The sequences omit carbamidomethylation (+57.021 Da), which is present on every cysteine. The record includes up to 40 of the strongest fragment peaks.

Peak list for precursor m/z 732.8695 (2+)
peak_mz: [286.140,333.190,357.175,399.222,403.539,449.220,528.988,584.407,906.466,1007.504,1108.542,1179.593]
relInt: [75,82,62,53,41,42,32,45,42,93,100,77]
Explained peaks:
ion	m/z
y(9)	906.466
y(10)	1007.504
y(11)	1108.542
y(12)	1179.593
b(2)	286.140
b(3)	357.175
Top hit: DK[+42.0106]ATTSGSNSISVR
Chance of being right: 0.60
Other possibilities: [+42.0106]-DKATTSGSNSISVR - 0.30
Source protein: Ankyrin repeat and LEM domain-containing protein 2 (ANKLE2, Q86XL3) | Residues: 625-638 | Species: Homo sapiens

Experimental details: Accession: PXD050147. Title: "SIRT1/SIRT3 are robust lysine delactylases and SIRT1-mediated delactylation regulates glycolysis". The origin of the sample is Homo sapiens. Conditions of this sample: strain: HepG2; material: cells; health: hepatoblastoma; genotype: wild type; extract: lysine acetylation peptide enrichment (pan anti-Kac). Digestion was done with trypsin. The mass spectrometer used was Q Exactive HF, with HCD as the fragmentation method.